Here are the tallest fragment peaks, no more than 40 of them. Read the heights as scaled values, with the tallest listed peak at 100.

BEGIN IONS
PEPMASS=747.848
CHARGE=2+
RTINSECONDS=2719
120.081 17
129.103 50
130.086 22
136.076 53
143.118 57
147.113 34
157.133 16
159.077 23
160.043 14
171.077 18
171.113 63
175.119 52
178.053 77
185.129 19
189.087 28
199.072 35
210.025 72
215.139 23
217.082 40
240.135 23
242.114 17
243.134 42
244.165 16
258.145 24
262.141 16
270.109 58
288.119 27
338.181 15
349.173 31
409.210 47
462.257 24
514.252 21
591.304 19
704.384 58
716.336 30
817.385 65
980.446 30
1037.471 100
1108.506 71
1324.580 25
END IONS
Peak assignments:
mz,ion
175.119,y1
338.181,y2
716.336,y5
817.385,y6
980.446,y7
1037.471,y8
1108.506,y9
1324.580,y11
171.113,b2
258.145,b3
240.135,b3-H2O
143.118,a2
159.077,int(AS)
189.087,int(SE-CO)
199.072,int(SE-H2O)
217.082,int(SE)
270.109,int(ASE-H2O)
288.119,int(ASE)
136.076,immonium Y
Leading candidate: VASEAGYTTNYYR (prob. 99%)
Mods: none
Calculated mass: 1493.6787 Da
Cleavages seen: 9 of 12
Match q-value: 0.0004
Measured neutral mass: 1493.681 Da
Order not shown by the fragments: V1-A2, T9-Y11

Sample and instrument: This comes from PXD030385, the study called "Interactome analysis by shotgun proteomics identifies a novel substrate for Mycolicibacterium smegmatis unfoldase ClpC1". The material is from Mycolicibacterium smegmatis MC2 155. The sample: strain: MC2155; treatment: anti-FLAG co-immunoprecipitation. Digest: trypsin. Instrument of acquisition: Q Exactive.